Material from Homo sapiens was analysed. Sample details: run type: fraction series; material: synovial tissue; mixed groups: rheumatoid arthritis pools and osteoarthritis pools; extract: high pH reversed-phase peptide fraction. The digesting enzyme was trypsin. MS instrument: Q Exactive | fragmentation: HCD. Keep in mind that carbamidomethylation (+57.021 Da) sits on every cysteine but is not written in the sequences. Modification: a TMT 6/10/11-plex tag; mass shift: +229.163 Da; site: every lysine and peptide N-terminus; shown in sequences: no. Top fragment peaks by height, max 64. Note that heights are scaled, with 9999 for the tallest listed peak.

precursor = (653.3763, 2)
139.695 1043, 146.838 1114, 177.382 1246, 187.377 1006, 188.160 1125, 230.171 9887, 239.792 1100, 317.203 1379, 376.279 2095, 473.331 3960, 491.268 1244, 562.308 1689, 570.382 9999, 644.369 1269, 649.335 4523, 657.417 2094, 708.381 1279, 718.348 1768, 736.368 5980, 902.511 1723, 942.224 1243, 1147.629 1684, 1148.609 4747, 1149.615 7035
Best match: SSSASSPPK
Match probability: 0.99
Error: +3.0 ppm | Explained intensity: 68% | Backbone bonds with an ion: 8 of 8 | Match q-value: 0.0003 | From protein: Methyl-CpG-binding protein 2 (MECP2, P51608) | Organism: Homo sapiens | Precursor neutral mass: 1304.738 Da | Stretches of unproven order: none
Ion assignments:
- y3, 570.382
- tag ion, 230.171
- b6, 736.368
- b5, 649.335
- y2, 473.331
- y1, 376.279
- y4, 657.417
- b6-H2O, 718.348
- y7, 902.511
- b4, 562.308
- b1, 317.203
- parent-H2O++, 644.369
- b3, 491.268